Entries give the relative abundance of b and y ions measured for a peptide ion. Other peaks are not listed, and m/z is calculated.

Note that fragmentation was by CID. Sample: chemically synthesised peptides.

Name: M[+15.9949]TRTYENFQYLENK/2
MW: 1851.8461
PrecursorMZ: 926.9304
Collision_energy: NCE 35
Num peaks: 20
390.198 154 y3
405.191 77 b3
503.282 384 y4
594.261 154 b9++
666.346 461 y5
669.302 154 b5
675.793 384 b10++
794.404 77 y6
796.856 230 b12++
798.345 384 b6
912.388 307 b7
941.473 77 y7
1055.516 307 y8
1059.456 384 b8
1184.558 77 y9
1187.515 999 b9
1350.578 615 b10
1463.662 615 b11
1592.705 538 b12
1706.748 77 b13

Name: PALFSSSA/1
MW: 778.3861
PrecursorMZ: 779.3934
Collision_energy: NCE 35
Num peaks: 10
264.119 20 y3
282.181 515 b3
351.151 71 y4
429.250 999 b4
498.219 818 y5
516.282 999 b5
603.314 596 b6
611.304 394 y6
682.341 20 y7
690.346 827 b7

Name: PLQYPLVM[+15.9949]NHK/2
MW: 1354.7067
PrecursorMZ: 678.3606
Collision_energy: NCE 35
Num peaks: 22
211.144 40 b2
284.172 10 y2
339.203 420 b3
398.215 20 y3
427.731 120 y7++
502.266 320 b4
509.263 20 y8++
545.250 90 y4
573.292 210 y9++
599.319 20 b5
605.308 70 b10++
629.834 60 y10++
644.318 60 y5
712.403 40 b6
757.403 30 y6
811.471 70 b7
854.455 999 y7
958.507 30 b8
1017.519 370 y8
1072.550 40 b9
1145.577 70 y9
1209.609 20 b10

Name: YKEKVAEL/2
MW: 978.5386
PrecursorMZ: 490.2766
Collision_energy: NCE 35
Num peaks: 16
261.145 40 y2
275.155 70 b4++
292.166 270 b2
332.182 30 y3
360.208 30 b6++
408.745 230 y7++
421.208 100 b3
424.729 599 b7++
431.250 40 y4
549.303 60 b4
559.345 160 y5
648.372 100 b5
688.388 999 y6
719.409 170 b6
816.483 60 y7
848.451 200 b7

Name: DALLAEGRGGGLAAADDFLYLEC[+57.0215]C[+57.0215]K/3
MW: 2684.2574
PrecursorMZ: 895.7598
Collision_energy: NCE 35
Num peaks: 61
300.155 20 b3
307.143 40 y2
413.239 40 b4
436.686 10 y6++
442.235 30 b9++
467.174 420 y3
470.746 30 b10++
484.277 40 b5
493.228 20 y7++
555.799 40 b12++
566.762 30 y8++
591.317 80 b13++
596.217 609 y4
613.319 60 b6
624.275 30 y9++
626.836 110 b14++
662.354 120 b15++
670.341 40 b7
681.789 20 y10++
709.301 549 y5
717.307 40 y11++
719.868 80 b16++
752.826 50 y12++
777.381 110 b17++
788.345 80 y13++
826.442 160 b8
844.887 50 y14++
850.916 230 b18++
872.364 749 y6
873.397 420 y15++
883.463 110 b9
907.458 240 b19++
930.419 40 y17++
940.485 60 b10
985.448 300 y7
988.989 799 b20++
997.506 70 b11
1008.469 50 y18++
1036.980 230 y19++
1045.531 819 b21++
1101.501 190 y20++
1110.053 360 b22++
1110.590 999 b12
1132.517 80 y8
1137.020 100 y21++
1181.627 160 b13
1190.068 110 b23++
1193.562 70 y22++
1247.543 80 y9
1250.104 60 y23++
1252.664 140 b14
1270.083 160 b24++
1285.623 20 y24++
1323.702 40 b15
1362.570 100 y10
1433.608 50 y11
1438.729 10 b16
1504.645 40 y12
1553.755 20 b17
1575.682 10 y13
1813.908 10 b19

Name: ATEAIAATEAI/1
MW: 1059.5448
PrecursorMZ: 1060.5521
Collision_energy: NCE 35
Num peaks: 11
486.256 33 b5
557.293 89 b6
575.304 44 y6
628.330 166 b7
688.388 11 y7
729.378 166 b8
759.425 11 y8
858.420 466 b9
888.467 33 y9
929.457 999 b10
989.515 11 y10

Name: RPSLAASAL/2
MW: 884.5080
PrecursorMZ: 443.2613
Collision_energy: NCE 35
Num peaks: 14
132.102 95 y1
203.139 270 y2
254.161 40 b2
290.171 95 y3
298.679 27 b6++
342.195 108 b7++
361.208 54 y4
377.714 999 b8++
432.245 27 y5
454.277 40 b4
525.314 81 b5
596.352 203 b6
683.383 351 b7
754.421 661 b8